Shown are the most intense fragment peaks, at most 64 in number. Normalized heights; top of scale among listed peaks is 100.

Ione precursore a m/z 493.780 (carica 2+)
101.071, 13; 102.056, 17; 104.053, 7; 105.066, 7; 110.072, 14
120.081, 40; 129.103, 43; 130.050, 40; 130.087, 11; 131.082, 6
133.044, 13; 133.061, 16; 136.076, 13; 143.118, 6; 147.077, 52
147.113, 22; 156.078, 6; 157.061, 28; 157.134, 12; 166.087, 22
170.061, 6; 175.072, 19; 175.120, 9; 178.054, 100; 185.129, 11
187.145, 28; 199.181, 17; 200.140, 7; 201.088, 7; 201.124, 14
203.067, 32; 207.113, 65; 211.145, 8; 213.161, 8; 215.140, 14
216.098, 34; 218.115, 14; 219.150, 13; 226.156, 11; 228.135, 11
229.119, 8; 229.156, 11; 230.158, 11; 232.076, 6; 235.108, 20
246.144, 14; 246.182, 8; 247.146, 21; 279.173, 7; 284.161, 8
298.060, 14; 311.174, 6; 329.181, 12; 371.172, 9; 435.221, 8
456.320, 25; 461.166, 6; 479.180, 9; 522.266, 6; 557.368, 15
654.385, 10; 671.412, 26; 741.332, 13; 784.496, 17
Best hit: SDLNTPLVK, probability 0.99
Theoretical neutral mass: 985.5444 Da | Share of listed intensity explained: 22% | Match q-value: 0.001 | Protein: Delta(24)-sterol reductase (AXG93_3544s1030, A0A176VRE0) | Position in protein: 2-10 | Taxon: Marchantia polymorpha | Observed mass: 985.545 Da | Order taken from the database: S1-D2, P6-L7
Peak annotations:
129.103	y1-H2O
130.087	y1-NH3
147.113	y1
175.072	a2
203.067	b2
229.156	y2-NH3
246.182	y2
456.320	y4
557.368	y5
654.385	y6-NH3
671.412	y6
784.496	y7

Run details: Organism(s): Marchantia polymorpha. Enzyme used for proteolysis: trypsin. Run on Q Exactive, fragmented with HCD.